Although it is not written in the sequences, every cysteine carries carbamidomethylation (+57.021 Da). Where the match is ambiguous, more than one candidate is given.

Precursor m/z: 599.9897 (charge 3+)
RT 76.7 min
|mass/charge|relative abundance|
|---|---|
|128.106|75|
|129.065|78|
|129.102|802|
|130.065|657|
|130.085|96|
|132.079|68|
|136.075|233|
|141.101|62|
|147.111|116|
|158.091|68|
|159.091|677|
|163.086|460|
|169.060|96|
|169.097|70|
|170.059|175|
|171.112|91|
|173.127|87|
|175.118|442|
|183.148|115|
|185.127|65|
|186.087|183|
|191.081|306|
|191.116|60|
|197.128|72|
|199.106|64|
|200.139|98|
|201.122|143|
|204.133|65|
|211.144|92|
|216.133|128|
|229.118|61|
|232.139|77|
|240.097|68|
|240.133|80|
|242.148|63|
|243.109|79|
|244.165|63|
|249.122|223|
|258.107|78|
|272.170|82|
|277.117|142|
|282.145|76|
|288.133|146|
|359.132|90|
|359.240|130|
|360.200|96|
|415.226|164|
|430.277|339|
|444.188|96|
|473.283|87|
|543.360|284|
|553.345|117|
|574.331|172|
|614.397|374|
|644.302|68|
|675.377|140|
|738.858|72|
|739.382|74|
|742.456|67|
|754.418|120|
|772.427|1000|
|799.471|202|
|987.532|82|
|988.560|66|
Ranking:
1. VTWEQIGGQGQAIAAIR: 99%
PTMs: none
Chemical formula: C79H128N24O24
Mass error: -3.4 ppm
Cleavages seen: 9 of 16
Taxon: Nitrospira moscoviensis
Assigned peaks: 175.118 (y1 +R) | 359.240 (y3 +AI) | 430.277 (y4 +A) | 543.360 (y5 +I) | 614.397 (y6 +A) | 742.456 (y7 +Q) | 799.471 (y8 +G) | 201.122 (b2 +VT) | 644.302 (b5 +WEQ) | 158.091 (y1-17) | 739.382 (b6-18) | 173.127 (a2) | 243.109 (int(GGQ)) | 444.188 (int(WEQ)) | 159.091 (immonium W)

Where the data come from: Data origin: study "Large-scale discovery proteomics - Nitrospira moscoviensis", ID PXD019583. Biological source: Nitrospira moscoviensis. Sample conditions: run type: fraction series; strain: M-1; genome: NZ_CP011801.1; material: cells; medium: NOB mineral salts medium with nitrite; setting: membrane bioreactor, steady state; extract: soluble protein fraction, high pH reversed-phase fractionated; fraction: high pH fraction 6. Proteolytic enzyme: trypsin. These spectra were measured on Q Exactive.